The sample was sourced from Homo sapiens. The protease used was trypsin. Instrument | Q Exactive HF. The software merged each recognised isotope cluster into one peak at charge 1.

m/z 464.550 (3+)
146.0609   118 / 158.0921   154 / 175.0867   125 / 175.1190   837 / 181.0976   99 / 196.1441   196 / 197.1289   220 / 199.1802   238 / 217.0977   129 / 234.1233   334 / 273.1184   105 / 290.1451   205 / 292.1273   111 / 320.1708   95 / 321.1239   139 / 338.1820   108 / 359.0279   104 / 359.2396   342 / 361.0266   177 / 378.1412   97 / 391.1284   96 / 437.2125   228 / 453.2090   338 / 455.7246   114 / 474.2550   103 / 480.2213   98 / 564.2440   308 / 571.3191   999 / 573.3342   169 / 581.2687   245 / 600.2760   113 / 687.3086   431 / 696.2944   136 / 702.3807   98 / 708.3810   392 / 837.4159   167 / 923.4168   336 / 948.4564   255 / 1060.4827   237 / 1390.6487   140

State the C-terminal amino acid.
R (arginine).

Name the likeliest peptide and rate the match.
MSLHGGIDQYDR (prob. 0.99)

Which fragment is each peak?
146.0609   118 [n/a] / 158.0921   154 [y1-NH3] / 175.0867   125 [n/a] / 175.1190   837 [y1] / 181.0976   99 [n/a] / 196.1441   196 [n/a] / 197.1289   220 [n/a] / 199.1802   238 [n/a] / 217.0977   129 [n/a] / 234.1233   334 [n/a] / 273.1184   105 [y2-NH3] / 290.1451   205 [y2] / 292.1273   111 [n/a] / 320.1708   95 [int(SLH-H2O)] / 321.1239   139 [n/a] / 338.1820   108 [int(SLH)] / 359.0279   104 [n/a] / 359.2396   342 [n/a] / 361.0266   177 [n/a] / 378.1412   97 [n/a] / 391.1284   96 [n/a] / 437.2125   228 [n/a] / 453.2090   338 [y3] / 455.7246   114 [n/a] / 474.2550   103 [n/a] / 480.2213   98 [n/a] / 564.2440   308 [y4-NH3] / 571.3191   999 [n/a] / 573.3342   169 [n/a] / 581.2687   245 [y4] / 600.2760   113 [n/a] / 687.3086   431 [n/a] / 696.2944   136 [y5] / 702.3807   98 [n/a] / 708.3810   392 [n/a] / 837.4159   167 [n/a] / 923.4168   336 [y8] / 948.4564   255 [n/a] / 1060.4827   237 [y9] / 1390.6487   140 [n/a]

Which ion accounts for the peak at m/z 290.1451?
Identity of m/z 290.1451: y2 - the last 2 residues (DR), charge 1+.